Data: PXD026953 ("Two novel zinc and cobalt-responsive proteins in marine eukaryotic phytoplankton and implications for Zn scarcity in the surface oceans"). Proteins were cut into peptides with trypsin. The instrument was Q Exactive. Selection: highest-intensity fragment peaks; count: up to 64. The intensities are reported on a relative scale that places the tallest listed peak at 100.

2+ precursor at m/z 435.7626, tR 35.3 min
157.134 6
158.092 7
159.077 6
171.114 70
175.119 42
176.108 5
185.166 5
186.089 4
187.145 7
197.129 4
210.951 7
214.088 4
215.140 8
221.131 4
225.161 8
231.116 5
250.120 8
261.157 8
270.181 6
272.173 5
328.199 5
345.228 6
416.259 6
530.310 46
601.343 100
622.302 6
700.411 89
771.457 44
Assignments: 175.119 = y1 +R, 345.228 = y3 +GL, 416.259 = y4 +A, 530.310 = y5 +N, 601.343 = y6 +A, 700.411 = y7 +V, 771.457 = y8 +A, 171.114 = b2 +VA, 270.181 = b3 +V, 158.092 = y1-NH3, 328.199 = y3-NH3, 186.089 = internal-AN
Assignment: VAVANAGLR - 0.99
Mods: none; Elemental formula: C37H67N13O11; Calculated mass: 869.5083 Da; Precursor error: +2.7 ppm; Share of listed intensity explained: 82%; Cleavages seen: 7 of 8; Observed mass: 869.511 Da; Residues the ladder does not order: G7-L8